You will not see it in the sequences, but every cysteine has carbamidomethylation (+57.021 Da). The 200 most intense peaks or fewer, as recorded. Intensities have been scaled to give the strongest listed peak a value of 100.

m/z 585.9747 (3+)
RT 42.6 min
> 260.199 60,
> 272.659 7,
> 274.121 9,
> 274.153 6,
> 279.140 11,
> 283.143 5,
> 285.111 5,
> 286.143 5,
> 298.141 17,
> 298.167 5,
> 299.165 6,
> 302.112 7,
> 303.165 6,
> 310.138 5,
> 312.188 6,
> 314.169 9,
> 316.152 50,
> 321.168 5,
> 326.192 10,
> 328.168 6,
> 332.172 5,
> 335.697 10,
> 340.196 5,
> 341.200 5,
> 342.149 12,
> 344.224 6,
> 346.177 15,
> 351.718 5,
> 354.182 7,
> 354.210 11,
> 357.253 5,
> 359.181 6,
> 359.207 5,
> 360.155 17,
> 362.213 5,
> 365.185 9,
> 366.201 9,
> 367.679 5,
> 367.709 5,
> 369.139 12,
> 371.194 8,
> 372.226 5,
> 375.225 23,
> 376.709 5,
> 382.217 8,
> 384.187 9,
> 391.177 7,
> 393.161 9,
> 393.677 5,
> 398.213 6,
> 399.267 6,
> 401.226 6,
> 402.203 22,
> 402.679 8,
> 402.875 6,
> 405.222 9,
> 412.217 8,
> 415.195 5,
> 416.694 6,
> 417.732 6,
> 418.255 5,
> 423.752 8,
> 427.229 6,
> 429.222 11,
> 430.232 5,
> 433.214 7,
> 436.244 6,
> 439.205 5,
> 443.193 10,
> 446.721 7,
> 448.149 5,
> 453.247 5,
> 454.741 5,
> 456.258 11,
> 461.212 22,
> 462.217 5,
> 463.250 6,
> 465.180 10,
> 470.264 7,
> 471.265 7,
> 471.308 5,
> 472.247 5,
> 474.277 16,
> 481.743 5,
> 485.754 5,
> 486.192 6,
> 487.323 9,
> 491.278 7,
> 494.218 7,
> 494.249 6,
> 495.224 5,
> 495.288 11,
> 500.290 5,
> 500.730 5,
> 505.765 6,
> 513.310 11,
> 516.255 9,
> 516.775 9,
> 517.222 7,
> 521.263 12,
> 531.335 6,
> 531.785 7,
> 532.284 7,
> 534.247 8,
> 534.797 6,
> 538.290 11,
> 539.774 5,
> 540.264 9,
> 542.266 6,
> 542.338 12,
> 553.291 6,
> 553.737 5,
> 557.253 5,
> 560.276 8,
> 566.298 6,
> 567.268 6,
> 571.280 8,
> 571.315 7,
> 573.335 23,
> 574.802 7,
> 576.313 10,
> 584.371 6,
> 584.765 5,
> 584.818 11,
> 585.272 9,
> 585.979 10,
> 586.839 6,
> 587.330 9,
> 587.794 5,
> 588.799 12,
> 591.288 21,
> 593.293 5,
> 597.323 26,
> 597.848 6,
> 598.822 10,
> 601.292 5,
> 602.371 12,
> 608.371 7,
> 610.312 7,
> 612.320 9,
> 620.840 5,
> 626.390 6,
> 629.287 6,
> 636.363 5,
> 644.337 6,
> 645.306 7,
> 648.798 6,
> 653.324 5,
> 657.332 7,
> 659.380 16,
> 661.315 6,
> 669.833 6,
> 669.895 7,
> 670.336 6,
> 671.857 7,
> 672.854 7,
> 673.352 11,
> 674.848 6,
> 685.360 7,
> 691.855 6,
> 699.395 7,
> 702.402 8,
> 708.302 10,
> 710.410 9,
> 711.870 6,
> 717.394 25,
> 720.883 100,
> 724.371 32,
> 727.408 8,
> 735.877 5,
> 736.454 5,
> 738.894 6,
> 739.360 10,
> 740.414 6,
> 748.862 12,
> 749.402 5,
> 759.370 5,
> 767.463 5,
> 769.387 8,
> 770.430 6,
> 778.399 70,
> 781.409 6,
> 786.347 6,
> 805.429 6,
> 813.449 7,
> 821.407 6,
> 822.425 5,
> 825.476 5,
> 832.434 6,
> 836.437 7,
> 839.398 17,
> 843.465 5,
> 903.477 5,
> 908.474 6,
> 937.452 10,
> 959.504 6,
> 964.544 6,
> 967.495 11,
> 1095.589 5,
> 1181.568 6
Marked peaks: y11++ (720.883), y12++ (778.399), y2 (260.199), b3 (316.152), y5 (724.371), internal PFTKKD (717.394), y3 (375.225), y6 (839.398), b3-H2O (298.141), internal DPF (360.155), internal PFTK (474.277), internal PFT (346.177), internal PFTKK (602.371), b12++ (748.862), y4-NH3 (521.263), y7 (967.495), y4 (538.290), y9++ (598.822), internal DWY (465.180), b9++ (516.775), b5 (560.276), y12-H2O++ (769.387), a5 (532.284), internal PFT-H2O (328.168), b5-H2O (542.266), internal KKD (372.226), y8 (1095.589)
Call: TVDPFTKKDWYDIK, near certain, 99%
Modifications: none; Elemental formula: C83H122N18O24; Precursor mass error: +8.2 ppm; Matched intensity: 31%; Species: Hordeum vulgare; Precursor neutral mass: 1754.902 Da; Order taken from the database: T1-V2, P4-F5, I13-K14

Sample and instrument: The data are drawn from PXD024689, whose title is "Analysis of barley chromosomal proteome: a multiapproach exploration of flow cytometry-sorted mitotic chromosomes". The origin of the sample is Hordeum vulgare. Formaldehyde-fixed flow-sorted chromosomes were decrosslinked by heat, DNA digested by nuclease, proteins digested with trypsin in-gel or in-solution, peptides fractionated by SCX or reversed-phase microgradient, then nanoLC-MS/MS on a maXis UHR-Q-TOF, top-5 data-dependent CID. Cleavage enzyme: trypsin. Data acquired on maXis.